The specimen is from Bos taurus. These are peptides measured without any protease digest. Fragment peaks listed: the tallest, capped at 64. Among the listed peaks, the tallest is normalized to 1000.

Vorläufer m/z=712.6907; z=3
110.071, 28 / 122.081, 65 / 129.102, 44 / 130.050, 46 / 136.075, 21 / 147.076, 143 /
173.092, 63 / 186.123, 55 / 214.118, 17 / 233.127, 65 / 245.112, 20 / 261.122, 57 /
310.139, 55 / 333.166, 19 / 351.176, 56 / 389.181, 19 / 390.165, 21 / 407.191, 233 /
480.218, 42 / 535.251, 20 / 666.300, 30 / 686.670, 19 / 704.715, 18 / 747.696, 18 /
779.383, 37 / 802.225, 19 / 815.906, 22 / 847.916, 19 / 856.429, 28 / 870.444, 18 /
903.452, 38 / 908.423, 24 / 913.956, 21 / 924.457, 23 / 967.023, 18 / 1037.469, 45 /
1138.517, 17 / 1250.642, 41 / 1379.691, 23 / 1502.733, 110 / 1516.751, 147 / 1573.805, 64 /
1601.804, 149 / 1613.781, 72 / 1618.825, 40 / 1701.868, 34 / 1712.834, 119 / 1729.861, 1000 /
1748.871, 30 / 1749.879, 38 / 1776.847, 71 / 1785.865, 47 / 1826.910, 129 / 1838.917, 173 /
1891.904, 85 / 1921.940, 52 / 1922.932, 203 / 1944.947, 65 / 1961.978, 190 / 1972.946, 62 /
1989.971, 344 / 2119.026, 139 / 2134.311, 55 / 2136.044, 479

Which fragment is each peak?
147.076 (y1), 310.139 (y2), 407.191 (y3), 535.251 (y4), 870.444 (y7), 1785.865 (y14), 1922.932 (y15), 214.118 (b2), 351.176 (b3), 480.218 (b4), 666.300 (b5), 779.383 (b6), 908.423 (b7), 1037.469 (b8), 1138.517 (b9), 1502.733 (b12), 1601.804 (b13), 1729.861 (b14), 1826.910 (b15), 913.956 (b15(2+)), 1989.971 (b16), 130.050 (y1-NH3), 389.181 (y3-H2O), 390.165 (y3-NH3), 333.166 (b3-H2O), 1712.834 (b14-NH3), 856.429 (b14-H2O(2+)), 1972.946 (b16-NH3), 186.123 (a2), 1573.805 (a13), 1701.868 (a14), 1961.978 (a16), 2136.044 (parent), 233.127 (internal-PY-CO), 261.122 (internal-PY), 110.071 (H immonium), 136.075 (Y immonium)

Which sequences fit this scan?
- NVHEWLEETKVHVQPYQ (99%)

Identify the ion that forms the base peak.
m/z 1729.861 is assigned as b14, that is, the first 14 residues (NVHEWLEETKVHVQ), charge 1+.